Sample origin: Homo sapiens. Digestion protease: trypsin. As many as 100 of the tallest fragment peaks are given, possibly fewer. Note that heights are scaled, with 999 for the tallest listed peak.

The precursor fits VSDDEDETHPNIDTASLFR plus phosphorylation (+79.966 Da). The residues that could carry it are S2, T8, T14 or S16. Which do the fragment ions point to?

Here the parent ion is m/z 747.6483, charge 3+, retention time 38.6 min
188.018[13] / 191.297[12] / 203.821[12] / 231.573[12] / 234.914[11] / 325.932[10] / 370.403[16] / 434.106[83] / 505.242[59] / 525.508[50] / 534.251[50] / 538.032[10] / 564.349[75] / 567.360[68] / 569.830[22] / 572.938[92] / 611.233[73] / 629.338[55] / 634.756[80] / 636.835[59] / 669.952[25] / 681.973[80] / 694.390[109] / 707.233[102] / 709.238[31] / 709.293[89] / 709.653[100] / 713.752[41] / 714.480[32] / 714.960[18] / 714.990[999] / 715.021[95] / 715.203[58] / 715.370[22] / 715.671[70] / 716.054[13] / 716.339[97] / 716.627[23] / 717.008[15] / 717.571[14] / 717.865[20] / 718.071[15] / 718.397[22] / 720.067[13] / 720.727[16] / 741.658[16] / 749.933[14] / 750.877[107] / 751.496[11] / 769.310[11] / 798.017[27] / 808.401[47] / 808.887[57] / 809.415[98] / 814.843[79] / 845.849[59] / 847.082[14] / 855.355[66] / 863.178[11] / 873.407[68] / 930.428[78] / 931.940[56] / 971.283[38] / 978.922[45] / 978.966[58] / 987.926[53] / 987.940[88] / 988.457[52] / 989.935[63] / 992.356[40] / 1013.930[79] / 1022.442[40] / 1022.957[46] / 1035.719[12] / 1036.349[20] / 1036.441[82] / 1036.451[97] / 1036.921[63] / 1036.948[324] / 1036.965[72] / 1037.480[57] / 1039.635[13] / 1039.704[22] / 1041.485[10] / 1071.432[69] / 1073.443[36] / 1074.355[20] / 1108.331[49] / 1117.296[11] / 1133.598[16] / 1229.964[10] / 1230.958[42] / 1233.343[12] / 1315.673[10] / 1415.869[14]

The assignment to S2 agrees with y13^2 at 750.877, y16^2 at 930.428 and y17^2 at 987.940, while the assignment to T8 does not. A fit to y6 at 694.390, y13^2 at 750.877 and y7 at 809.415 is obtained with S2 and not with T14. Supporting ion data: y6 at 694.390, y13^2 at 750.877 and y7 at 809.415. Fit: S2, not S16. S2 bears the modification, and the peptide is VS[Phospho]DDEDETHPNIDTASLFR.

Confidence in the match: 99%
Fragment ions: precursor-98^3 at 714.990; y6 at 694.390; y13^2 at 750.877; y7 at 809.415; y17^2 at 987.940; y16^2 at 930.428; b11-98^2 at 611.233; y18^2 at 1071.432; y14^2 at 808.401; y17-18^2 at 978.922; y18-98^2 at 1022.442; b8 at 971.283; y10 at 1133.598; precursor-18^3 at 741.658